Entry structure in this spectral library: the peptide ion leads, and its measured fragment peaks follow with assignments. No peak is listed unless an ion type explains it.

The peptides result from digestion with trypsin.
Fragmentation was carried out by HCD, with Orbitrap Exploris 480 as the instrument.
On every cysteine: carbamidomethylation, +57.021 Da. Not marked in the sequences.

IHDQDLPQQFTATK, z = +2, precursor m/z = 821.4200
110.071   20 "H immonium"; 120.081   4 "F immonium"; 129.102   19 "y1-H2O"; 130.087   4 "y1-NH3"; 147.113   11 "y1"; 223.155   19 "a2";
226.119   4 "internal PQ"; 248.161   17 "y2"; 251.150   94 "b2"; 253.093   10 "internal HD"; 319.198   12 "y3"; 348.167   4 "b3-H2O";
354.177   6 "internal PQQ"; 366.178   29 "b3"; 420.246   16 "y4"; 494.237   10 "b4"; 496.178   6 "internal HDQD"; 567.318   13 "y5";
591.253   5 "b5-H2O"; 609.263   42 "b5"; 653.318   4 "b11-H2O++"; 673.334   4 "internal PQQFTA"; 694.353   11 "a6"; 695.369   10 "y6";
704.342   4 "b6-H2O"; 705.325   5 "b6-NH3"; 722.348   54 "b6"; 755.870   7 "y13-H2O++"; 756.367   11 "y13-NH3++"; 764.874   90 "y13++";
812.411   17 "prec-H2O++"; 812.908   21 "prec-NH3++"; 823.436   4 "y7"; 902.477   5 "y8-H2O"; 903.464   3 "y8-NH3"; 920.485   100 "y8";
947.461   7 "b8"; 1033.570   28 "y9"; 1075.521   9 "b9"; 1148.596   22 "y10"; 1222.589   8 "b10"; 1259.632   9 "y11-NH3";
1276.656   23 "y11"; 1323.639   4 "b11"; 1373.679   5 "y12-H2O"; 1374.661   7 "y12-NH3"; 1391.684   95 "y12"; 1394.666   5 "b12"
ID confidence: 0.99